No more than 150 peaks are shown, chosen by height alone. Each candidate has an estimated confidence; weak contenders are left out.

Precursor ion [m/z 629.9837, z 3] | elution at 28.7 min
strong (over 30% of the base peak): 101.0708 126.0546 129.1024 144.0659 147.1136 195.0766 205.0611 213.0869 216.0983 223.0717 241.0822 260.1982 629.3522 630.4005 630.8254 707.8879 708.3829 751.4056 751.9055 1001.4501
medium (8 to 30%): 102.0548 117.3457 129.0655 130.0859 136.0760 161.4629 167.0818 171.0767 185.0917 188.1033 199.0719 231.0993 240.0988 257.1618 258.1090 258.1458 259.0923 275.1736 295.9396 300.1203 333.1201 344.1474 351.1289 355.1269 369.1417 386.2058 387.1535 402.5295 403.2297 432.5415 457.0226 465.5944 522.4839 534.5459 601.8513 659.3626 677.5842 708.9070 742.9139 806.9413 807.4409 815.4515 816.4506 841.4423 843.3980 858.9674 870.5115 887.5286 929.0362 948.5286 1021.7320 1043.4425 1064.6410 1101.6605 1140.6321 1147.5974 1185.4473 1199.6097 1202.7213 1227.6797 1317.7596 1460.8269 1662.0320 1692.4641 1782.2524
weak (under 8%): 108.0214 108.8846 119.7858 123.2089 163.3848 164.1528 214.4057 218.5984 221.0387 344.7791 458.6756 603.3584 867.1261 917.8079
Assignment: [+42.0106]-ESQSPDTTIQRTVQQK
P(correct): 0.99
Theoretical neutral mass: 1886.9334 Da | Mass error: -2.2 ppm | Matched intensity: 38% | Backbone bonds with an ion: 11 of 15 | Organism: Homo sapiens | Residues the ladder does not order: E1-S2, T8-I9, Q10-R11, T12-V13
What each peak is: 101.0708 Imm-Q, 102.0548 Imm-E, 129.1024 y1-H2O, 130.0859 y1-NH3, 144.0659 a1, 147.1136 y1, 231.0993 a2, 241.0822 b2-H2O, 257.1618 y2-H2O, 258.1458 y2-NH3, 259.0923 b2, 275.1736 y2, 300.1203 SPD internal, 369.1417 b3-H2O, 386.2058 y3-NH3, 387.1535 b3, 403.2297 y3, 601.8513 y10++, 603.3584 y5, 659.3626 y11++, 707.8879 y12++, 751.4056 y13++, 751.9055 y13++ M+1, 1001.4501 b9, 1101.6605 y9

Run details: Origin (species): Homo sapiens. The enzyme used for digestion was trypsin. Frag. method: HCD.